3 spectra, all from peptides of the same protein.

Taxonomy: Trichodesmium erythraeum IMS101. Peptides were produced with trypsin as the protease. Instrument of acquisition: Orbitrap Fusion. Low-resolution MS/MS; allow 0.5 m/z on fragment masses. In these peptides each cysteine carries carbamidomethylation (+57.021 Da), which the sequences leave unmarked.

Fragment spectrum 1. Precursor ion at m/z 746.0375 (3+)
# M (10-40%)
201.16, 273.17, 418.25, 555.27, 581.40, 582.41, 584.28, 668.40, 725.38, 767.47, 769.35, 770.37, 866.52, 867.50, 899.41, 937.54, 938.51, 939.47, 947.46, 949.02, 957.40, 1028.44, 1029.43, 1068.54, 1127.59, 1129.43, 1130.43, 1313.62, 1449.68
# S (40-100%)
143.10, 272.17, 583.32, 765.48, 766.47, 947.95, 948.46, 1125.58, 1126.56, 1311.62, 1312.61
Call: AAEAPGAGYHWGMATPSPVLPR (secure)
Fragment ions:
581.40: y5
668.40: y6
765.48: y7
866.52: y8
937.54: y9
1068.54: y10
1125.58: y11
1311.62: y12
899.41: y17++
947.95: y18++
143.10: b2
272.17: y2 or b3
582.41: y5 13C
766.47: y7 13C
1126.56: y11 13C

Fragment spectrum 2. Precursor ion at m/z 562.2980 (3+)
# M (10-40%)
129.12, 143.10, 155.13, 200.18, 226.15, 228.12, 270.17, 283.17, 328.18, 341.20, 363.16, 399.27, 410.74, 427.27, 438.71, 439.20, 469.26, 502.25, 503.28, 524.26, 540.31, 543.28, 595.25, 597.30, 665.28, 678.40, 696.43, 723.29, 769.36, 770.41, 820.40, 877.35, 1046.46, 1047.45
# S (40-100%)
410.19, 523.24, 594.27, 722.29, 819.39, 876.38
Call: AGAAGVLVGIGPGAACTSR (secure)
Fragment ions:
363.16: y3
523.24: y4
594.27: y5
665.28: y6
722.29: y7
819.39: y8
410.19: y8++
876.38: y9
438.71: y9++
1046.46: y11
129.12: b2
200.18: b3
328.18: b5
427.27: b6
540.31: b7
696.43: b9
678.40: b9-H2O
399.27: a6
524.26: y4 13C
595.25: y5 13C
723.29: y7 13C
820.40: y8 13C
877.35: y9 13C
1047.45: y11 13C

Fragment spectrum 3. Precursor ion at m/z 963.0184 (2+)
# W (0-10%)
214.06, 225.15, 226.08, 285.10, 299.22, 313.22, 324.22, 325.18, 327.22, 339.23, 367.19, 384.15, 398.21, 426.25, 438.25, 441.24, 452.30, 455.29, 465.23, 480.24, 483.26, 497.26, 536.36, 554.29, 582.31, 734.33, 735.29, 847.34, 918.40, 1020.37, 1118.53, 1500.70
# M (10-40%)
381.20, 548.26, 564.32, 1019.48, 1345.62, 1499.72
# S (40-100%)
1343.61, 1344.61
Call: GVLGVGVPQVTAIADCAAAR (secure)
Fragment ions:
548.26: y5
734.33: y7
847.34: y8
918.40: y9
1019.48: y10
1118.53: y11
1343.61: y13
1499.72: y15
327.22: b4
426.25: b5
483.26: b6
582.31: b7
465.23: b6-H2O
564.32: b7-H2O
398.21: a5
455.29: a6
554.29: a7
735.29: y7 13C
1020.37: y10 13C
1344.61: y13 13C
1500.70: y15 13C

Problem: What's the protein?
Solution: IMP dehydrogenase subunit (Tery_3306, Q10ZB2).

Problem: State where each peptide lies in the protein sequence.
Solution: AGAAGVLVGIGPGAACTSR (39-57), GVLGVGVPQVTAIADCAAAR (58-77), AAEAPGAGYHWGMATPSPVLPR (122-143).

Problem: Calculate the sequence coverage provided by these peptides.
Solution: They cover 28% of the protein, 61 of its 219 residues.